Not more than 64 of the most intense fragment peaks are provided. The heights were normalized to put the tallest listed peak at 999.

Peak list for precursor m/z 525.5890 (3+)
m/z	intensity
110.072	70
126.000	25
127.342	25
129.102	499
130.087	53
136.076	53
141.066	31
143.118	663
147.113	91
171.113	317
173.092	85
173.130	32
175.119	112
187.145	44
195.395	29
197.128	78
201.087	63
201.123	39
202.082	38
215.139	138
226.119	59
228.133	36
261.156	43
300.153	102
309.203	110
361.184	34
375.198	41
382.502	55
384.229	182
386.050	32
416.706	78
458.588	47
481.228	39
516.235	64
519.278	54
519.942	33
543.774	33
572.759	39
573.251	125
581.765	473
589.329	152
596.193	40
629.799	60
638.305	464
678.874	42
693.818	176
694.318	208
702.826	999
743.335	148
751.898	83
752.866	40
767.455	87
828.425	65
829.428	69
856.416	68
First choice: AVELNSENNSRGER
Estimated probability: 0.99
Chemical formula: C61H103N23O26 | Calculated mass: 1573.7445 Da | Error: +0.5 ppm | Share of listed intensity explained: 59% | Bonds covered: 7 of 13 | Order not shown by the fragments: A1-V2, N5-S6, N8-R11, G12-E13
Fragment annotation: 175.119 y1, 361.184 y3, 416.706 y7^2, 481.228 y8^2, 581.765 y10^2, 638.305 y11^2, 702.826 y12^2, 171.113 b2, 300.153 b3, 516.235 y9-17^2, 572.759 y10-18^2, 573.251 y10-17^2, 629.799 y11-17^2, 693.818 y12-18^2, 694.318 y12-17^2, 143.118 a2, 202.082 internal NS, 228.133 internal LN

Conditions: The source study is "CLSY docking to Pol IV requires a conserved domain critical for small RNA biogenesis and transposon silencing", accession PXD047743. Sample: Arabidopsis thaliana. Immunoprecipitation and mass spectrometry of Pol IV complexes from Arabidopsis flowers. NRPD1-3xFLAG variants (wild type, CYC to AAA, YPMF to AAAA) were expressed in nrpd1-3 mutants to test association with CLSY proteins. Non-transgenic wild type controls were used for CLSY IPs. Experimental condition: material: flowers, immunoprecipitated. Digestion of the proteins employed trypsin. Instrument = Q Exactive.